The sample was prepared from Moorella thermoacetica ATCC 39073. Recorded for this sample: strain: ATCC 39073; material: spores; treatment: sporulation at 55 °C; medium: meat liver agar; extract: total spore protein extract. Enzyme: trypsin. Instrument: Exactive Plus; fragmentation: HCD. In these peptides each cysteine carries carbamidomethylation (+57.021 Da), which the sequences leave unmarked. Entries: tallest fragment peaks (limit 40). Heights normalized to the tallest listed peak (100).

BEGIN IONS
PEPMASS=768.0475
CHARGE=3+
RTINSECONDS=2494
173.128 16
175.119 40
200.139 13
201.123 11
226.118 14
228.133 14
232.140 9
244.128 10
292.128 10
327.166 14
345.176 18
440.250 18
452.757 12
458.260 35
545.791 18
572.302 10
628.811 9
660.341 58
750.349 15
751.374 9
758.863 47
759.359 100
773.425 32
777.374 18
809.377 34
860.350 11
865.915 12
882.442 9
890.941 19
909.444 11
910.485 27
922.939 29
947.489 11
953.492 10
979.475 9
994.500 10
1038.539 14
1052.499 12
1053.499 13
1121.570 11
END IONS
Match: TDKINITMEAM(ox)QHLGNNTVR [90%]; or TDKINITM(ox)EAMQHLGNNTVR [10%]
Same sequence; the site is what is uncertain.
Mods: oxidation on M11 | Elemental formula: C94H160N30O33S2 | Theoretical neutral mass: 2301.1206 Da | Backbone bonds with an ion: 10 of 19 | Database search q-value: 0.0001
Labelled peaks, assuming the first:
- 175.119: y1
- 660.341: y6
- 773.425: y7
- 910.485: y8
- 1038.539: y9
- 628.811: y11++
- 809.377: y14++
- 865.915: y15++
- 922.939: y16++
- 979.475: y17++
- 345.176: b3
- 458.260: b4
- 572.302: b5
- 777.374: y14-CH4SO++
- 890.941: y16-CH4SO++
- 327.166: b3-H2O
- 440.250: b4-H2O
- 173.128: internal TV-CO
- 200.139: internal IN-CO
- 201.123: internal TV
- 228.133: internal IN
- 244.128: internal DK